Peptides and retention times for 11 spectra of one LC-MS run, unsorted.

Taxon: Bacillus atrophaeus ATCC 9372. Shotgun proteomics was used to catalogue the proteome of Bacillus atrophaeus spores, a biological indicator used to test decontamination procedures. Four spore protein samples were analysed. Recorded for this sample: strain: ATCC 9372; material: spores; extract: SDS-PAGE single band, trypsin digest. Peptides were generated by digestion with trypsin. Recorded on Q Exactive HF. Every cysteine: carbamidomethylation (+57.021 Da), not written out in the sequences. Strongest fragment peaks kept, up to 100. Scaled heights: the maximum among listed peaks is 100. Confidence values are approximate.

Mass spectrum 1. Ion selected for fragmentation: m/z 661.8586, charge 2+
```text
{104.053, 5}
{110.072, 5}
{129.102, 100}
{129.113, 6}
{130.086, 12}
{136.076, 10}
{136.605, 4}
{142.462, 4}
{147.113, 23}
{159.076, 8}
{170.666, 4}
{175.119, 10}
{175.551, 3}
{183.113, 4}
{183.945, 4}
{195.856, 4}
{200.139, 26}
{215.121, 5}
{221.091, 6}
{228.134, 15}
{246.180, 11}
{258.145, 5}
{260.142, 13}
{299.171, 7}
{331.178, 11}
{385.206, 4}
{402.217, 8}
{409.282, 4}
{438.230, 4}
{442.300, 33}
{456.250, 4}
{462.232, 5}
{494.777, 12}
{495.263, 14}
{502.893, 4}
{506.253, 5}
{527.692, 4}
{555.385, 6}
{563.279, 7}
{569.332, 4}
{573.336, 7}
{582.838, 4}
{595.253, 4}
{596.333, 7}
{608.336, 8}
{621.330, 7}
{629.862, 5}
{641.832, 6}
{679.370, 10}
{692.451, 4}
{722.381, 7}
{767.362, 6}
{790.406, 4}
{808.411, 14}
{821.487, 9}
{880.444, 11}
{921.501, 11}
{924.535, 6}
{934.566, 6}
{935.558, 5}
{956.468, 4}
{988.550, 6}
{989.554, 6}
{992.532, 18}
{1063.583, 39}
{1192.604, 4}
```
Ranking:
1. MKAAIEALGYQK, 0.99
Assigned peaks: y_1-H2O = 129.102; y_10 = 1063.583; y_1 = 147.113; y_9 = 992.532; y_7 = 808.411; y_4 = 495.263; b_2 = 260.142; y_1-NH3 = 130.086; y_8 = 921.501; b_3 = 331.178; imm Y = 136.076; y_6 = 679.370; y_5 = 608.336; b_4 = 402.217; y_11++ = 596.333; int. LGYQ = 462.232; y_2-NH3 = 258.145; imm M = 104.053; int. AAIE = 385.206; y_3 = 438.230; y_7-H2O = 790.406
Likely interfering peptide: ASTGAIEHIPVVK, 2+, precursor 661.38. Ions: b_2 = 159.076; y_2 = 246.180; y_4 = 442.300; y_5 = 555.385; b_8 = 767.362; y_7 = 821.487; b_9 = 880.444; y_8 = 934.566
RT: 55.4 min

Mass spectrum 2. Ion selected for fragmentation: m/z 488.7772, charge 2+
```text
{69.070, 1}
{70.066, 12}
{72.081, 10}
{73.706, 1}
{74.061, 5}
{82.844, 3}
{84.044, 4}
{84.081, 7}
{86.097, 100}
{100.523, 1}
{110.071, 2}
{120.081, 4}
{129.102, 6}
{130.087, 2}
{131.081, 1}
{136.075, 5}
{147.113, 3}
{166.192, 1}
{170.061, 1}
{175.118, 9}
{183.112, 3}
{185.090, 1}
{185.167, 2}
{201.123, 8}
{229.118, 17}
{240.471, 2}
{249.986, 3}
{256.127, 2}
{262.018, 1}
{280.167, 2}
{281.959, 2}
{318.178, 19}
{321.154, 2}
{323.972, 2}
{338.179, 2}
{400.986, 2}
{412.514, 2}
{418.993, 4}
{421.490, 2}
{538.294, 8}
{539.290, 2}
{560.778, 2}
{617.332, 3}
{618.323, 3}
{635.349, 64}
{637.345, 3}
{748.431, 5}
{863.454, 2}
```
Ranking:
1. LDIPSLYR, 0.99
Assigned peaks: imm L/I = 86.097; y_5 = 635.349; y_5++ = 318.178; b_2 = 229.118; imm P = 70.066; y_1 = 175.118; y_4 = 538.294; a_2 = 201.123; y_6 = 748.431; imm Y = 136.075; y_5-NH3 = 618.323; y_5-H2O = 617.332; y_2 = 338.179; y_7 = 863.454; y_2-NH3 = 321.154; int. PS = 185.090
RT: 93.8 min

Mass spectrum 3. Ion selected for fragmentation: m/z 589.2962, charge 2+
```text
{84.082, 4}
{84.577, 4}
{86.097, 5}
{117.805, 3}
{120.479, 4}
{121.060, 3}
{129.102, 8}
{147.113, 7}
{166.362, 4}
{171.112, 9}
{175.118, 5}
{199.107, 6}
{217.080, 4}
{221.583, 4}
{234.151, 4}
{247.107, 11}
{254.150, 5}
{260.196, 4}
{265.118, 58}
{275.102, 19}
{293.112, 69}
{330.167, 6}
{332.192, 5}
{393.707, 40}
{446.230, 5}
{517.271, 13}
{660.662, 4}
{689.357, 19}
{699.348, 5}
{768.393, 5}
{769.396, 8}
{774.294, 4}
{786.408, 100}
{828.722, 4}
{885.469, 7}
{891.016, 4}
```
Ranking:
1. EYVPTAANQGK, 0.99
Assigned peaks: y_8 = 786.408; b_2 = 293.112; a_2 = 265.118; y_8++ = 393.707; b_2-H2O = 275.102; y_7 = 689.357; y_5 = 517.271; int. PT-CO = 171.112; y_1-H2O = 129.102; y_1 = 147.113; y_9 = 885.469; int. PT = 199.107; y_4 = 446.230; y_3 = 332.192; y_8-H2O = 768.393; imm K-NH3 = 84.082
RT: 35.6 min

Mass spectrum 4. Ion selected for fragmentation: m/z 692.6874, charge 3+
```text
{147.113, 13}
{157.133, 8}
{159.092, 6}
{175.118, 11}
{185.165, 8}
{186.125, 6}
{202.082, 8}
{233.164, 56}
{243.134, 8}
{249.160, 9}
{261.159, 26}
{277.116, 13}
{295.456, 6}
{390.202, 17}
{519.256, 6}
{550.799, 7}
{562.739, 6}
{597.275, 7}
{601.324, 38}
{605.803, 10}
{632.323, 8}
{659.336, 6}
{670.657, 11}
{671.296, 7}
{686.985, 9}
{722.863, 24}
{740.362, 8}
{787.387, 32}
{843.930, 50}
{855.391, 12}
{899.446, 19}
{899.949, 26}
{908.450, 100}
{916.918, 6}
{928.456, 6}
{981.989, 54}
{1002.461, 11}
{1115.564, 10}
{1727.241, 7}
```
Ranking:
1. IFEIEQDTRHDVVAFTR, 0.99
Assigned peaks: y_15++ = 908.450; a_2 = 233.164; y_16++ = 981.989; y_14++ = 843.930; y_10++ = 601.324; y_13++ = 787.387; b_2 = 261.159; y_15-H2O++ M+1 = 899.949; y_12++ = 722.863; y_15-H2O++ = 899.446; b_3 = 390.202; int. FE = 277.116; y_1 = 175.118; b_5 = 632.323; int. EI = 243.134; y_9++ = 550.799
RT: 85.5 min

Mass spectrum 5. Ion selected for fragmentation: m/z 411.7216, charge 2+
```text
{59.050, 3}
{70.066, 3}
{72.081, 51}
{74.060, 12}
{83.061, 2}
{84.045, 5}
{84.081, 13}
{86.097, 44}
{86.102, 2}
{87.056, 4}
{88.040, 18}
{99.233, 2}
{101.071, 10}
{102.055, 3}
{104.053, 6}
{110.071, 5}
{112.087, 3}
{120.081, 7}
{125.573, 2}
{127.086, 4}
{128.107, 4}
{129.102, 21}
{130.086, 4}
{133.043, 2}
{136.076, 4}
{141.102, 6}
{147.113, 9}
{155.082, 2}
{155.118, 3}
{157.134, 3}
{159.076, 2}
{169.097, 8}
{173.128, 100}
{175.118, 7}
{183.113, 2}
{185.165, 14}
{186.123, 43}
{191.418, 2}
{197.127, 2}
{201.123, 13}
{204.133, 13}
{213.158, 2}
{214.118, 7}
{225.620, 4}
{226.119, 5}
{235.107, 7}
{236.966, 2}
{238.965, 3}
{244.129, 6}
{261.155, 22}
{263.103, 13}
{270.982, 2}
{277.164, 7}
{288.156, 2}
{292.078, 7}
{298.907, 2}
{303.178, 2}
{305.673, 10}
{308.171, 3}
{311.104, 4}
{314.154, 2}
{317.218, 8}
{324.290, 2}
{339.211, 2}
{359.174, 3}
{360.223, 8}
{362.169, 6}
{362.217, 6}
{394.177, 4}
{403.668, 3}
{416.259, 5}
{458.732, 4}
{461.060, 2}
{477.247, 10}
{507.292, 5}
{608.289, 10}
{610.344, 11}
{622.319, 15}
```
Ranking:
1. TVDFVNK, 0.99
Assigned peaks: a_2 = 173.128; imm V = 72.081; y_2 = 261.155; y_1-H2O = 129.102; imm D = 88.040; y_5 = 622.319; imm K-NH3 = 84.081; b_2 = 201.123; a_1 = 74.060; y_1 = 147.113; y_3 = 360.223; imm F = 120.081; y_2-NH3 = 244.129; int. VDF = 362.169; y_4 = 507.292; y_1-NH3 = 130.086; imm N = 87.056; a_3 = 288.156; b_2-H2O = 183.113
RT: 42.1 min

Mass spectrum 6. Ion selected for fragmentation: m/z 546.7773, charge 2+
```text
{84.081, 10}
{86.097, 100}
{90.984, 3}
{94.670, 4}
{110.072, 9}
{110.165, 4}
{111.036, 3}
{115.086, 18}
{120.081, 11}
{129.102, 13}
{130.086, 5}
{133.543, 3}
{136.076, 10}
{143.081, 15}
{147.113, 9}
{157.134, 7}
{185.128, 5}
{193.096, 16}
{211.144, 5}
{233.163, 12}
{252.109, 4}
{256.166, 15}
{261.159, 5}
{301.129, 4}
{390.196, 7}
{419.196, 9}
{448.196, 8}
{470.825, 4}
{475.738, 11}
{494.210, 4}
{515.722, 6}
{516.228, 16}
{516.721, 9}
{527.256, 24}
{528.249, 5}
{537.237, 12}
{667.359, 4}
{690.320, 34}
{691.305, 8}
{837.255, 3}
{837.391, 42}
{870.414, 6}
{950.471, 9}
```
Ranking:
1. AAIFYHNEK, 0.99
Assigned peaks: imm L/I = 86.097; y_6 = 837.391; y_5 = 690.320; y_4 = 527.256; a_2 = 115.086; b_3 = 256.166; b_2 = 143.081; y_1-H2O = 129.102; int. IF-CO = 233.163; y_7++ = 475.738; imm F = 120.081; imm K-NH3 = 84.081; imm Y = 136.076; y_7 = 950.471; y_1 = 147.113; imm H = 110.072; y_6++ = 419.196; int. FYH = 448.196; int. AI-CO = 157.134; y_3 = 390.196; int. AI = 185.128; y_1-NH3 = 130.086; int. IF = 261.159; int. YH = 301.129; int. HN = 252.109
RT: 31.0 min

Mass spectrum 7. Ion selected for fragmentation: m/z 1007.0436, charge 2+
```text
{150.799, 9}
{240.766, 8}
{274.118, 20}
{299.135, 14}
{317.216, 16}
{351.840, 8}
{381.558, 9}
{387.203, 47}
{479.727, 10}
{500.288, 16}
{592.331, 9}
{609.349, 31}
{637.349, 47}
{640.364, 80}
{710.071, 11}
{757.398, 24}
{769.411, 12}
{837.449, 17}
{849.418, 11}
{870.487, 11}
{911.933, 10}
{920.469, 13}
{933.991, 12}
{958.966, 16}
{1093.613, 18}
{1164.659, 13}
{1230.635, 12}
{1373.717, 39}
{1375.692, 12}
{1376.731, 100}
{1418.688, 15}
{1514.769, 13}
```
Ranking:
1. SWLLHPDAPKVEPPEAVK, 0.99
Assigned peaks: y_13 = 1376.731; y_6 = 640.364; b_3 = 387.203; b_5 = 637.349; b_12 = 1373.717; a_5 = 609.349; y_14++ = 757.398; b_2 = 274.118; y_10 = 1093.613; y_3 = 317.216; b_4 = 500.288; y_11 = 1164.659; b_8 = 920.469; y_7 = 769.411; b_17++ = 933.991; y_16++ = 870.487; b_7 = 849.418
RT: 79.2 min

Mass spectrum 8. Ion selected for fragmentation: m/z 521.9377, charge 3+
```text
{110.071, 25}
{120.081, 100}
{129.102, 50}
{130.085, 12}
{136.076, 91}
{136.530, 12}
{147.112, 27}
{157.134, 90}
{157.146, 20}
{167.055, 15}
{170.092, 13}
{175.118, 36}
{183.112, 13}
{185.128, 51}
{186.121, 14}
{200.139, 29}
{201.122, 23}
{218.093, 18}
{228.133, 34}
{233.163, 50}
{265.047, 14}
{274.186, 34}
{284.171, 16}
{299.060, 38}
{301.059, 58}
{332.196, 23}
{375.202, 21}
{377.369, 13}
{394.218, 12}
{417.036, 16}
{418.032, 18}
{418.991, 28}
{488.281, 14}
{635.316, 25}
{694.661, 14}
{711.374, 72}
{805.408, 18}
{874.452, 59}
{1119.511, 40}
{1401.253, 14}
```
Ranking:
1. LAFINMYGEIQHK, 0.99
Assigned peaks: imm F = 120.081; imm Y = 136.076; a_2 = 157.134; y_6 = 711.374; b_2 = 185.128; y_1-H2O = 129.102; y_9 = 1119.511; int. IN = 228.133; int. IN-CO = 200.139; y_1 = 147.112; imm H = 110.071; b_3 = 332.196; int. FIN = 375.202; y_2 = 284.171; y_3-H2O = 394.218; y_1-NH3 = 130.085
RT: 91.7 min

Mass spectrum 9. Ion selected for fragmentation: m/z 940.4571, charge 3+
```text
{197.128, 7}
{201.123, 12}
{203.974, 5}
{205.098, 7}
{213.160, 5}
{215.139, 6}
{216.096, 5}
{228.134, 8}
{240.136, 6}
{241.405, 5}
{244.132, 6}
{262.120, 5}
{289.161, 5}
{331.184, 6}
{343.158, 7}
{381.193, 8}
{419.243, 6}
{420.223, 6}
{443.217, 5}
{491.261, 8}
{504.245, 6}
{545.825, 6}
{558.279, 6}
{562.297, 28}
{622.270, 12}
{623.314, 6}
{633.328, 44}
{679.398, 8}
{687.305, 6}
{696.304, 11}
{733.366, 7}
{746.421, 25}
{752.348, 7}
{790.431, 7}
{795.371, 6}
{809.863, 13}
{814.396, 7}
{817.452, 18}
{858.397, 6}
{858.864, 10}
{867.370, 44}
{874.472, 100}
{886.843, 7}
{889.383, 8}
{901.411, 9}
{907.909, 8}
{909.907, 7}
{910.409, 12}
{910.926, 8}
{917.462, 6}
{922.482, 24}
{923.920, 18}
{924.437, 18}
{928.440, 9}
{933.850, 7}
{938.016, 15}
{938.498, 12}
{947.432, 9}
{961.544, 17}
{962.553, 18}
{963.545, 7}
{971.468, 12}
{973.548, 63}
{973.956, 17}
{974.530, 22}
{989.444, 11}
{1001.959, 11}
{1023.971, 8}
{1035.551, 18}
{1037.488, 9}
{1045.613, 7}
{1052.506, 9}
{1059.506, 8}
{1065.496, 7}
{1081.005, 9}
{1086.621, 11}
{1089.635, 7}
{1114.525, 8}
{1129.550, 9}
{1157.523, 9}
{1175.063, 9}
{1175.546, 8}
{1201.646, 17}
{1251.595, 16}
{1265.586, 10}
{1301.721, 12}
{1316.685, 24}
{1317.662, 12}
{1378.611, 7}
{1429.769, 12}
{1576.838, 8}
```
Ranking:
1. LNDKSTGECHTFLDDIVGAIAAAASSR, 0.99
Assigned peaks: y_10 = 874.472; y_11 = 973.548; b_15++ = 867.370; y_7 = 633.328; y_6 = 562.297; y_8 = 746.421; y_14 = 1316.685; b_16++ = 923.920; y_9 = 817.452; y_13 = 1201.646; b_14++ = 809.863; y_15 = 1429.769; b_11++ = 622.270; y_12 = 1086.621; b_18++ = 1001.959; b_15-NH3++ = 858.864; b_19++ = 1037.488; b_21++ = 1129.550; y_20++ = 1052.506; y_23++ = 1175.063; y_21++ = 1081.005; y_16 = 1576.838; y_5 = 491.261; b_2 = 228.134; b_13++ = 752.348; b_3 = 343.158; b_5 = 558.279; y_4 = 420.223; b_12-NH3++ = 687.305; int. IV = 213.160; int. DDIV = 443.217
RT: 119.6 min

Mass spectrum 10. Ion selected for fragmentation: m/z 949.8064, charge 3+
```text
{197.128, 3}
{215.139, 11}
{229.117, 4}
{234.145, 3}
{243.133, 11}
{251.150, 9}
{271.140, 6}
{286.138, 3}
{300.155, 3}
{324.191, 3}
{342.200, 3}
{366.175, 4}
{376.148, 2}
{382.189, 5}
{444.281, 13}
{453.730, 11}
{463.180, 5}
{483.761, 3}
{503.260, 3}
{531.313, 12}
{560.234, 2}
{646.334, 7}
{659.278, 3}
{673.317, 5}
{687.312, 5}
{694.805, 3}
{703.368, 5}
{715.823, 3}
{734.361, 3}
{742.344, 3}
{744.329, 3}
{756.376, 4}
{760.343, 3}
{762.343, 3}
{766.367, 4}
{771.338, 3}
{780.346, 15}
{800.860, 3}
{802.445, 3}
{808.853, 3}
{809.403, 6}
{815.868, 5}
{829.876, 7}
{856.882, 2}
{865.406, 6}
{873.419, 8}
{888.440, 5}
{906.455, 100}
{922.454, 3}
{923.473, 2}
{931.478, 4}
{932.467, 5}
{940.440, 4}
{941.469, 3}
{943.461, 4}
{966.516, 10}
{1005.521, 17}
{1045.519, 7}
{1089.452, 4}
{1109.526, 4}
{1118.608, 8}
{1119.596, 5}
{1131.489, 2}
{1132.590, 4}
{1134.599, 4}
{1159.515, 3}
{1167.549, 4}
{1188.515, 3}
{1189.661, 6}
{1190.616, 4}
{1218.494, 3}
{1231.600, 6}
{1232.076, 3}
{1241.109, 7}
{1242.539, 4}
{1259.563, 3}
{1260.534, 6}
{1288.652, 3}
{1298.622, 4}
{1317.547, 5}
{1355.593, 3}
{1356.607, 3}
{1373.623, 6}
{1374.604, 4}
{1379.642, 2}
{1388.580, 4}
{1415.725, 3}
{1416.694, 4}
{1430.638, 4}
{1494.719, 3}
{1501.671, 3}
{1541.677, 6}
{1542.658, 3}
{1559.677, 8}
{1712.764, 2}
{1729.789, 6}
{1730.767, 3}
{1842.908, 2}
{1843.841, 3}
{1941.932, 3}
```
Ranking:
1. ELVETDEGSHYLGEVALVPYDSPISK, 0.99
Assigned peaks: y_8 = 906.455; y_9 = 1005.521; b_14++ = 780.346; y_4 = 444.281; y_5 = 531.313; y_8++ = 453.730; a_2 = 215.139; b_2 = 243.133; y_10 = 1118.608; b_14 = 1559.677; b_15++ = 829.876; y_6 = 646.334; b_12 = 1373.623; b_14-H2O = 1541.677; b_11 = 1260.534; b_16++ = 865.406; b_16 = 1729.789; y_7 = 809.403; y_8-H2O = 888.440; int. PYDSPI = 673.317; int. PYDS = 463.180; b_6 = 687.312; b_11-H2O = 1242.539; b_24-H2O++ = 1298.622; b_13 = 1430.638; int. VE = 229.117; int. GEV = 286.138; y_9++ = 503.260; y_2 = 234.145; b_14-H2O++ = 771.338; b_13++ = 715.823; b_3-H2O = 324.191; int. VP = 197.128; b_3 = 342.200; b_12-H2O M+1 = 1356.607; int. LGE = 300.155; b_18 = 1941.932; b_12-H2O = 1355.593; int. PYD = 376.148; int. PYDSP = 560.234
RT: 109.5 min

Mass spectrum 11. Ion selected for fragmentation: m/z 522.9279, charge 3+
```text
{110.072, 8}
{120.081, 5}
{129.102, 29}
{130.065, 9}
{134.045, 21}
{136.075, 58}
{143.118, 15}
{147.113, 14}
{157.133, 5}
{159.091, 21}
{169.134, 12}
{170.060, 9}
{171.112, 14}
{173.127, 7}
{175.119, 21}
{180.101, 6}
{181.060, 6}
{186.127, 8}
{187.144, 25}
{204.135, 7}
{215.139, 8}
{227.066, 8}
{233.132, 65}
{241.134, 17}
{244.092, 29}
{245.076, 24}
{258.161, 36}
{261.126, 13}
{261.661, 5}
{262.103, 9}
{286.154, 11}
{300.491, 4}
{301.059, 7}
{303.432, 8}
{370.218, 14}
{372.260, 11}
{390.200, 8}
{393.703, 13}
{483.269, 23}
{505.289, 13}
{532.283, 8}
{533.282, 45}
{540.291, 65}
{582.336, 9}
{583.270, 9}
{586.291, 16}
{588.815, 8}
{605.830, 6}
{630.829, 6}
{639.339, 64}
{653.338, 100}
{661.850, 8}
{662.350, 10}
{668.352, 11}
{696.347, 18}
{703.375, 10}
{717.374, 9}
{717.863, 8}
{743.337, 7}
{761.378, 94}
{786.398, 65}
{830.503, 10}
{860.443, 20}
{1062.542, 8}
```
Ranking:
1. RGVGYYLRNPEQD, 0.99
Assigned peaks: b_11++ = 653.338; b_9++ = 540.291; imm Y = 136.075; b_5 = 533.282; y_2-H2O = 244.092; y_2-NH3 = 245.076; b_8++ = 483.269; y_1 = 134.045; b_6 = 696.347; b_4 = 370.218; a_5 = 505.289; a_6 = 668.352; b_12++ = 717.374; y_2 = 262.103; b_10++ = 588.815; b_9-NH3 = 1062.542
RT: 55.6 min